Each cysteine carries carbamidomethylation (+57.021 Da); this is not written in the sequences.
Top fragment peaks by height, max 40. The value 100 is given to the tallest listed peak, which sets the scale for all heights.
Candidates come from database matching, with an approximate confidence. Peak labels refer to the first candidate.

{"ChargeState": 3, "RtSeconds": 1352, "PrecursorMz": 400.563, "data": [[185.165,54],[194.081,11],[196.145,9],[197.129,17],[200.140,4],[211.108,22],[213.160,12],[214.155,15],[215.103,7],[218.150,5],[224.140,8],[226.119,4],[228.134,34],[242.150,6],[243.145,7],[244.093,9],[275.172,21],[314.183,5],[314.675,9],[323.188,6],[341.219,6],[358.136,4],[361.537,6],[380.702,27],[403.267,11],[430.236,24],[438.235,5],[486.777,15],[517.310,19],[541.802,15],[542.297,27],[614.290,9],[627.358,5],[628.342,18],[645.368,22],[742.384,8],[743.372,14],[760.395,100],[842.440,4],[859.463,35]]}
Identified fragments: 218.150 (y2), 275.172 (y3), 403.267 (y4), 517.310 (y5), 645.368 (y6), 323.188 (y6^2), 760.395 (y7), 380.702 (y7^2), 859.463 (y8), 430.236 (y8^2), 486.777 (y9^2), 228.134 (b2), 341.219 (b3), 628.342 (y6-NH3), 314.675 (y6-NH3^2), 742.384 (y7-H2O), 743.372 (y7-NH3), 842.440 (y8-NH3), 541.802 (y10-H2O^2), 542.297 (y10-NH3^2), 211.108 (b2-NH3), 200.140 (a2), 185.165 (internal-LV-CO), 213.160 (internal-LV), 214.155 (internal-QL-CO), 215.103 (internal-VD), 242.150 (internal-QL), 243.145 (internal-NK), 244.093 (internal-DQ), 358.136 (internal-DQN)
Proposed peptide: VQLVDQNKGAK, firm, 99%
Mods: none | Intensity explained: 88% | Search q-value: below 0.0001 | From protein: NADH-ubiquinone oxidoreductase 78 kDa subunit, mitochondrial (CTHT_0005960, G0RYA1) | Residues whose order the peaks leave open: V1-Q2, A10-K11

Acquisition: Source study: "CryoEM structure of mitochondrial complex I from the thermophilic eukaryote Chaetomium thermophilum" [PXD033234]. Sample source (organism): Thermochaetoides thermophila. Mitochondrial complex I was purified from the thermophilic fungus Chaetomium thermophilum for a cryo-EM structure study. A single proteomic run checks the protein composition of the purified complex. Recorded for this sample: material: purified mitochondrial complex I. enzyme=trypsin. MS2 spectra: HCD, acquired on Orbitrap Fusion Lumos.